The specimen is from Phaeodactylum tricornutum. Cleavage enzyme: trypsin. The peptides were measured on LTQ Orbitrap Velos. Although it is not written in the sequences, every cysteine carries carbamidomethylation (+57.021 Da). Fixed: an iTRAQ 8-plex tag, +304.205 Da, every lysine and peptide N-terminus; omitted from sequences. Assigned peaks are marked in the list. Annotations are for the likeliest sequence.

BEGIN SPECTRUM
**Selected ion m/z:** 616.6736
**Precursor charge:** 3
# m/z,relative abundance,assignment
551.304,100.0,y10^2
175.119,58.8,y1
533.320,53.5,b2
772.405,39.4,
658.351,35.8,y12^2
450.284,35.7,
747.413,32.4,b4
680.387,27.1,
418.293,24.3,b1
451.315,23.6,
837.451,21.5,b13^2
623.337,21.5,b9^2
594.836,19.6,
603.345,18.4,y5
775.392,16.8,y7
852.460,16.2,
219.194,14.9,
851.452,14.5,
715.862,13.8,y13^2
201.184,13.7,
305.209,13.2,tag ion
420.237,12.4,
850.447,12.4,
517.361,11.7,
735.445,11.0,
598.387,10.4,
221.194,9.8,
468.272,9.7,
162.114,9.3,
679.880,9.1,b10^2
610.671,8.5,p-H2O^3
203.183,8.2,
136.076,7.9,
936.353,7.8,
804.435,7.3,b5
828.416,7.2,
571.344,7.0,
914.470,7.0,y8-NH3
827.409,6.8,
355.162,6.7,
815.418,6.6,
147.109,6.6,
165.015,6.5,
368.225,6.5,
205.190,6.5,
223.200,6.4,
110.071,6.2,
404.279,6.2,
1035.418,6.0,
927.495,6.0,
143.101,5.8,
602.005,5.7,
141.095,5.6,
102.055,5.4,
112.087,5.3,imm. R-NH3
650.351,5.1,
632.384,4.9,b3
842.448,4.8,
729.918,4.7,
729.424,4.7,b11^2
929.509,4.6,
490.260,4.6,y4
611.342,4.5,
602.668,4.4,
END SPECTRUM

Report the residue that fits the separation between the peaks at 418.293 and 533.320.
Delta = 115.027; match: aspartate (D) (residue mass 115.027).

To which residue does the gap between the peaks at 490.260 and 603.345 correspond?
Subtraction gives 113.085, which matches the residue mass of leucine or isoleucine (L/I) (113.084).

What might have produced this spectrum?
LDVDGLRGDIVTN[Deamidated]R - 0.99

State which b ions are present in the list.
b1, b2, b3, b4, b5, b9, b10, b11 and b13.

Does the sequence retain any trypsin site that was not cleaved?
Missed after R7; count 1.

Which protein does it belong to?
Mg-protoporphyrin IX chelatase (chlI, A0A6B9XTZ5), residues 283 to 296.